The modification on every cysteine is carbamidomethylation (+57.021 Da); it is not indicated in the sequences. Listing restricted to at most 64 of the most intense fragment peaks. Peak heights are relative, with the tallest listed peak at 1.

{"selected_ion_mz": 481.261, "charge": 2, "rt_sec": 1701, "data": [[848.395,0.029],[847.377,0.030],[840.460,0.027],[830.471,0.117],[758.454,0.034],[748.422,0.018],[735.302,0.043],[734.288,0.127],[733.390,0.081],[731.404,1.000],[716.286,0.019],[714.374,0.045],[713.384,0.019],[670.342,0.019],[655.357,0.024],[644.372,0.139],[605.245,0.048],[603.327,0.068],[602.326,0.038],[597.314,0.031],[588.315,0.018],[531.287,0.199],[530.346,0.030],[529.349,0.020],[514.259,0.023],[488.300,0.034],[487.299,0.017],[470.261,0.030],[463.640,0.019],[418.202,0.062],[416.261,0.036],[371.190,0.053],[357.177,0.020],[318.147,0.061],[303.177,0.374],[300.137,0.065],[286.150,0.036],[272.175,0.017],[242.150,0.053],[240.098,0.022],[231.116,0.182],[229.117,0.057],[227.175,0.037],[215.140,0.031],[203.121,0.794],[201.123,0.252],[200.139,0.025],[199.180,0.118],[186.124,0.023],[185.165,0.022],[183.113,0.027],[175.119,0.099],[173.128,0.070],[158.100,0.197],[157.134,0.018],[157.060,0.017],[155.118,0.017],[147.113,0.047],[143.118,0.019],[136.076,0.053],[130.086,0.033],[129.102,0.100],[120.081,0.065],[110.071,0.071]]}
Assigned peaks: SI-CO internal = 173.128, y1 = 175.119, SI-H2O internal = 183.113, IL-CO internal = 199.180, SI internal = 201.123, a2 = 203.121, IL internal = 227.175, LD internal = 229.117, b2 = 231.116, y2-NH3 = 286.150, b3-H2O = 300.137, y2 = 303.177, b3 = 318.147, LDQ internal = 357.177, y3 = 418.202, ILDQ internal = 470.261, y4-NH3 = 514.259, y4 = 531.287, y5 = 644.372, y6-NH3 = 714.374, y6 = 731.404, y7 = 830.471
Best hit: MVSILDQR, probability 99%
Calculated mass: 960.5063 Da
Intensity explained: 69%
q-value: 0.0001

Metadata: Sample from Scophthalmus maximus. The sample: material: liver lipid droplets; time: 48 hours post-injection; treatment: PBS injection (control). Enzyme: trypsin. How were the spectra acquired? On Q Exactive HF, using HCD.